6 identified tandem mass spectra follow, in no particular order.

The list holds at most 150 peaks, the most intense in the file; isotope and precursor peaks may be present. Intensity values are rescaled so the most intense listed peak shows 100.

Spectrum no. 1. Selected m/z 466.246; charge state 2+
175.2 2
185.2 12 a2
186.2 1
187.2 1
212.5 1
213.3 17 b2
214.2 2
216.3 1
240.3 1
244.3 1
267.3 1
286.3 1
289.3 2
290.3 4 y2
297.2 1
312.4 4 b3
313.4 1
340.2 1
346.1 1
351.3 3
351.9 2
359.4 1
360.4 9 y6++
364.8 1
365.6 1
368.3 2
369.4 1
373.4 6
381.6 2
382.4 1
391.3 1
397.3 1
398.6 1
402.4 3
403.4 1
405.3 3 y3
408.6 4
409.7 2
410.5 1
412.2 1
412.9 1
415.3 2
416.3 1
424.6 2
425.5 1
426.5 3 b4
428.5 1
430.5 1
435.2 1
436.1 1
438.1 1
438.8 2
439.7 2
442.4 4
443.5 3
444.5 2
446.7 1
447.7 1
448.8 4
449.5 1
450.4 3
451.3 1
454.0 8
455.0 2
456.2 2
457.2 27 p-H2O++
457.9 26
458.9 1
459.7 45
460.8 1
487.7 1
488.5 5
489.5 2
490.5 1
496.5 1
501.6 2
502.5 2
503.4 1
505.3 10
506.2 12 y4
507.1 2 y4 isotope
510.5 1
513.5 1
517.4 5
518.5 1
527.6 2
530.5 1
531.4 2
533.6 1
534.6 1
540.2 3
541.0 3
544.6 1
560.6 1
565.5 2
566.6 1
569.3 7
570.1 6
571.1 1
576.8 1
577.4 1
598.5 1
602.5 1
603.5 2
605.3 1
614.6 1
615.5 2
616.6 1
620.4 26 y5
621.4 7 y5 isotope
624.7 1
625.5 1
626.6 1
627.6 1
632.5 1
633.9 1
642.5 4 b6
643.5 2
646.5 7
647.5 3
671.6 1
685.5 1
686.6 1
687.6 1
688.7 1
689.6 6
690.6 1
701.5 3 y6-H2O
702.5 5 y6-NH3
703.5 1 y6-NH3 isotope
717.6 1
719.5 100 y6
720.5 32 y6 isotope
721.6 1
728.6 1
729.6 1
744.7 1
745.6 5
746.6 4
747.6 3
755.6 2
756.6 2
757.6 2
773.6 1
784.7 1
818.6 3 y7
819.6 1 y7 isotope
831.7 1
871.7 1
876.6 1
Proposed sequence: LVVNTDDR, secure
Calculated mass: 930.4771 Da
Bonds covered: 6 of 7
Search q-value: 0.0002
Organism: Selaginella moellendorffii
Measured neutral mass: 930.477 Da

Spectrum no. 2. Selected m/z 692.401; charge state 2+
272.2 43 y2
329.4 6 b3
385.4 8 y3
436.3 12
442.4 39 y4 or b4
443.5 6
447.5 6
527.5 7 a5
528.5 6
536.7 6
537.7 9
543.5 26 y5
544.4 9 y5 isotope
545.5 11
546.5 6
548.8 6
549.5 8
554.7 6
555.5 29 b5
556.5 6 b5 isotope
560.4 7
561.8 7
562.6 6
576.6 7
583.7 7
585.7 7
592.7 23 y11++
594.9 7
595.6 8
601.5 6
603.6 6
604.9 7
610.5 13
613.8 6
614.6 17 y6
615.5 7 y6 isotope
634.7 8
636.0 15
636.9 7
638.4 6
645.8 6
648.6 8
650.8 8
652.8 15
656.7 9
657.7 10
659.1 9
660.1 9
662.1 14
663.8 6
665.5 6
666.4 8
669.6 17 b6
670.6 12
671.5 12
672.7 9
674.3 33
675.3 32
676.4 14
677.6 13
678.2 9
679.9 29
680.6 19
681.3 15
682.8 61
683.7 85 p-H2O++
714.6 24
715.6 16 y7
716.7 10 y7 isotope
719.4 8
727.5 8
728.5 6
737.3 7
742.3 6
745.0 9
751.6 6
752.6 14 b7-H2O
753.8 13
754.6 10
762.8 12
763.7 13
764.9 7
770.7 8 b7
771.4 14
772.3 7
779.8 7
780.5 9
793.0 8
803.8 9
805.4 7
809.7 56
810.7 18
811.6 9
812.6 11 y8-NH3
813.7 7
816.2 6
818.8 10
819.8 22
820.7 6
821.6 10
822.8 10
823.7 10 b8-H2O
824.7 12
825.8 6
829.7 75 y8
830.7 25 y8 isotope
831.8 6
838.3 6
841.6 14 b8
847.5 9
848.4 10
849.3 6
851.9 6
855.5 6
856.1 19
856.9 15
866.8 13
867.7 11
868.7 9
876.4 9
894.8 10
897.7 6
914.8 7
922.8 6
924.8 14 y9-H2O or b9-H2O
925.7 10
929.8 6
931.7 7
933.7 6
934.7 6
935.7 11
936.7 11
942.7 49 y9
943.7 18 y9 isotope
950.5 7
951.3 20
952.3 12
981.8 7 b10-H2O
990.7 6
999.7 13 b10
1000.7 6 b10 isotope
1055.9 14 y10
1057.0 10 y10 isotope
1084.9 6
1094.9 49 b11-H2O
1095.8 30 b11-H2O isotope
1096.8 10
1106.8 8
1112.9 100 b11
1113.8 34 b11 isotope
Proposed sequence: ISQLINTATGIPR, secure
Calculated mass: 1382.7882 Da
Bonds covered: 9 of 12
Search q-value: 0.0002
Measured neutral mass: 1382.787 Da

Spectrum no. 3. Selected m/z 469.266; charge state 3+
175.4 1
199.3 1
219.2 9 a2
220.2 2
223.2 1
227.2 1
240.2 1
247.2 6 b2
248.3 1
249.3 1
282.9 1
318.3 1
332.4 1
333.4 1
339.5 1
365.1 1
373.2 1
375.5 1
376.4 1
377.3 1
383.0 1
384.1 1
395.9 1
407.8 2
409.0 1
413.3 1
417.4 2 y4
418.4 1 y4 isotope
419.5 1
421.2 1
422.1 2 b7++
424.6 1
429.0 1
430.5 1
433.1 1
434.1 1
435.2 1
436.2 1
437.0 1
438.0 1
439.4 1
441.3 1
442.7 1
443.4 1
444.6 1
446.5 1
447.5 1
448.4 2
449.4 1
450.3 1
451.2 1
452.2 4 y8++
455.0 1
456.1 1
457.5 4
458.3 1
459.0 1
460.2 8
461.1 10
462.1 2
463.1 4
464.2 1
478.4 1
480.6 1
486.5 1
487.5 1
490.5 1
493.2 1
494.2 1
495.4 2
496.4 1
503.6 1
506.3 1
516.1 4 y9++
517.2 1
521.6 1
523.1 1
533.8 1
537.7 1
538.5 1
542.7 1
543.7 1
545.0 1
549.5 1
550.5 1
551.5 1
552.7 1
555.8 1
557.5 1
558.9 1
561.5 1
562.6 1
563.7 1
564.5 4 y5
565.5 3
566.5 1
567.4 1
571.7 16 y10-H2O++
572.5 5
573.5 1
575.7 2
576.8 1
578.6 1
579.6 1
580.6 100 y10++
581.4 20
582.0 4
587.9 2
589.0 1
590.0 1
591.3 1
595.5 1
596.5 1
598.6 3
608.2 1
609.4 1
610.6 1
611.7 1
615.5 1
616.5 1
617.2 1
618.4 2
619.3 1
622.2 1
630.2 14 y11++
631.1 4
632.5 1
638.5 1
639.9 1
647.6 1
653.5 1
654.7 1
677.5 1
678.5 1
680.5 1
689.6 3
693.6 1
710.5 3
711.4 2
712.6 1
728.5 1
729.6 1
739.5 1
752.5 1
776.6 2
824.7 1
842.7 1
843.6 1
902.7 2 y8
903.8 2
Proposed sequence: FVEKPQIFVGNK, secure
Calculated mass: 1404.7765 Da
Bonds covered: 6 of 11
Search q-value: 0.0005
Measured neutral mass: 1404.776 Da

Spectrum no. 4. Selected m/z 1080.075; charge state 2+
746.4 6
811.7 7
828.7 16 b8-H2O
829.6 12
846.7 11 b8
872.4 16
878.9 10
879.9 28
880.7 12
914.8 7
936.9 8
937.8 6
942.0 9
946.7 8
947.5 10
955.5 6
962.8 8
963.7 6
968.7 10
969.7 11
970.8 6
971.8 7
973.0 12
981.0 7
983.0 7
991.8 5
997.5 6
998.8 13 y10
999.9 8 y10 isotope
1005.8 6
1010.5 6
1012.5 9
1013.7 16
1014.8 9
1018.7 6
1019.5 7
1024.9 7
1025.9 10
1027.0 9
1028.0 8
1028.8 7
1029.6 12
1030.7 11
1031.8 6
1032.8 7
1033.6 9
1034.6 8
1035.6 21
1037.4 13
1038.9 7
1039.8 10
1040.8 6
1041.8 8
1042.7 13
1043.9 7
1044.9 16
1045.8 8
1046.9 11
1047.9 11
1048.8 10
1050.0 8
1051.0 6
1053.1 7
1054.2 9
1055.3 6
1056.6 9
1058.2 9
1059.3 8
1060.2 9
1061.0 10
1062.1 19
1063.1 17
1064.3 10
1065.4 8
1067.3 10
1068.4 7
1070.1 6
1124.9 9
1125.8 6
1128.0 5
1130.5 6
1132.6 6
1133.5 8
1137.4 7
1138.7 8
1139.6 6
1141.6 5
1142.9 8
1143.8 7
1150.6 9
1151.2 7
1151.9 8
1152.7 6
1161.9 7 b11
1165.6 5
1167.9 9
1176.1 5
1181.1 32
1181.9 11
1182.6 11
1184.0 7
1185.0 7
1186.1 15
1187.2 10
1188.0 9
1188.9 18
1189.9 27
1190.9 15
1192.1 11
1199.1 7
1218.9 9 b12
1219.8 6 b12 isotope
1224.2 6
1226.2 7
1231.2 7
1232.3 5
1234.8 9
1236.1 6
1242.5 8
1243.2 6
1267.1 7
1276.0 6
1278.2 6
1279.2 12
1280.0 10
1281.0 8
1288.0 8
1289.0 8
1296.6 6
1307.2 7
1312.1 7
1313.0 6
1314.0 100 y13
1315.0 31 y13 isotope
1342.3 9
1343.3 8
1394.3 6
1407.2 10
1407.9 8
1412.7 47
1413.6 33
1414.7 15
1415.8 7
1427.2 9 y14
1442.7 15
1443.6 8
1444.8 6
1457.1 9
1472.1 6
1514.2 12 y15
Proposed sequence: FVDANVSIPFAGPALDTPSLK, probable
Calculated mass: 2158.1310 Da
Bonds covered: 5 of 20
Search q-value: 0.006
Measured neutral mass: 2158.135 Da

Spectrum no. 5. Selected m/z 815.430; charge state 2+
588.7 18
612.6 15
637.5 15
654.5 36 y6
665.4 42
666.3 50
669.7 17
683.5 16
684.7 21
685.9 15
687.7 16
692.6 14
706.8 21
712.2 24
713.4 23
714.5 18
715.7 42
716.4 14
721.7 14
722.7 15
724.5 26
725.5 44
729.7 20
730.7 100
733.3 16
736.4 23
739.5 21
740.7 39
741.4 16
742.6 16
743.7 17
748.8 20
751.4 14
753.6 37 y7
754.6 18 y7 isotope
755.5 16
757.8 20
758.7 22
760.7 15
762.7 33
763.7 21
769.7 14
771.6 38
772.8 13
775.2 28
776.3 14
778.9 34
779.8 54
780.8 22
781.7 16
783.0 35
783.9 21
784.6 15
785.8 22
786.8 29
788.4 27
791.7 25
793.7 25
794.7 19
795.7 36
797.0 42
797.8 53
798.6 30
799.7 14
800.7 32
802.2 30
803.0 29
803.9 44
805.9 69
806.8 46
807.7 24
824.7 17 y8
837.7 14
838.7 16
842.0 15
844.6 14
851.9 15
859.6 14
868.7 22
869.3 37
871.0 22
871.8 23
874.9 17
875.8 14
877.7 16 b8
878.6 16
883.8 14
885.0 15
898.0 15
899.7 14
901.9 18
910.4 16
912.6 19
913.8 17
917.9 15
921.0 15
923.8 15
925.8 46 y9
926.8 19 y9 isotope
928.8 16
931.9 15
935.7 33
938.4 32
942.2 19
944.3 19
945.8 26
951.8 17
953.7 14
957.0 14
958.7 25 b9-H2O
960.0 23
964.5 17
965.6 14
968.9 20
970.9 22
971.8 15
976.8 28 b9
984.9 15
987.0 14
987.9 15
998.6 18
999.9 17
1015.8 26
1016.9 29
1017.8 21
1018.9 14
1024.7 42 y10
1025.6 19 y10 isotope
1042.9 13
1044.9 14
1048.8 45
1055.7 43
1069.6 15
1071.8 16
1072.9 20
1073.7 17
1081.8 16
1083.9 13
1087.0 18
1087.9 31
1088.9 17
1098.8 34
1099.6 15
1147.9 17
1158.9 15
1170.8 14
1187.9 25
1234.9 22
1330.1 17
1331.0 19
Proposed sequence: ESLLYVTAVYTGTGR, probable
Calculated mass: 1628.8410 Da
Bonds covered: 5 of 14
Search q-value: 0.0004
Measured neutral mass: 1628.845 Da

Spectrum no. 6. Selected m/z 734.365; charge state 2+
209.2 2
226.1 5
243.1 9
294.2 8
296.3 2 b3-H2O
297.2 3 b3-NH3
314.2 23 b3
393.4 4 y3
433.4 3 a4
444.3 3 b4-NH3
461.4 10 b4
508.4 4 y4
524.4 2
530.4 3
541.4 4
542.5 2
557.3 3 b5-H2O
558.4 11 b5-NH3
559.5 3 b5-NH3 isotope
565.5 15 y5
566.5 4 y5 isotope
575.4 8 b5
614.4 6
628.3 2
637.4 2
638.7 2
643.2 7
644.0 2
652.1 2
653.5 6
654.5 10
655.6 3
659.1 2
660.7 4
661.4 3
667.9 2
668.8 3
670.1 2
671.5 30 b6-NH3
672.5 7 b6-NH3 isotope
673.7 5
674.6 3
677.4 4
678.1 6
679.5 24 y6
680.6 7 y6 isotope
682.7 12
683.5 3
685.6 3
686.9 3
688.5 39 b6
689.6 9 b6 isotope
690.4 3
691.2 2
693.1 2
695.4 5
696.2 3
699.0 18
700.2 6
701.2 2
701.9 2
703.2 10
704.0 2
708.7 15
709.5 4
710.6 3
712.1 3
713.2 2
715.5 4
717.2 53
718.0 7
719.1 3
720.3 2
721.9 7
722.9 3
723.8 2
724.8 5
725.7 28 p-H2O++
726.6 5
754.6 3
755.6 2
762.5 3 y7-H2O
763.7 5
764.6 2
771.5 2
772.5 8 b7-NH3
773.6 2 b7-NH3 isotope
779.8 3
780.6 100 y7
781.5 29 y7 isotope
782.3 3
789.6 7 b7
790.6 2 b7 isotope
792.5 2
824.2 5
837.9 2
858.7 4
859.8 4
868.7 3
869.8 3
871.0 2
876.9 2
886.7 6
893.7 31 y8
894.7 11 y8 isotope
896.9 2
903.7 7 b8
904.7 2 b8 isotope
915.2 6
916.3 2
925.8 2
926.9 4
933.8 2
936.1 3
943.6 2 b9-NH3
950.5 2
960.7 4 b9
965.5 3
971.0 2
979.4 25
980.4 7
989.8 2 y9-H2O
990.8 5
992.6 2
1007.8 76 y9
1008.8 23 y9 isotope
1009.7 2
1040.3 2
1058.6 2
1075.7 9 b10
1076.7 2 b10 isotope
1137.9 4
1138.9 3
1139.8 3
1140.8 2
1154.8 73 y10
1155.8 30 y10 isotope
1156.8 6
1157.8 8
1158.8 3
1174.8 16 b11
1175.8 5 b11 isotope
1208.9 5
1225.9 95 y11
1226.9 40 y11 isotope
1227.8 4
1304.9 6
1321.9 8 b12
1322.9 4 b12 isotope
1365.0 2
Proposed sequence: NQAFNITNGDVFK, secure
Calculated mass: 1466.7154 Da
Bonds covered: 11 of 12
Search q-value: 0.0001
Measured neutral mass: 1466.715 Da

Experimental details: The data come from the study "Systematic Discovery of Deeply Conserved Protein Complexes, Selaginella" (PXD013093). The sample was sourced from Selaginella moellendorffii. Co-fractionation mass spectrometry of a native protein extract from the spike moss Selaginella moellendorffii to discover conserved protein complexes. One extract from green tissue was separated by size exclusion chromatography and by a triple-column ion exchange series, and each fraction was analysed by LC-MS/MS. Digestion was done with trypsin. Measured on Orbitrap Fusion Lumos. MS2 resolution: low (0.5 m/z tolerance).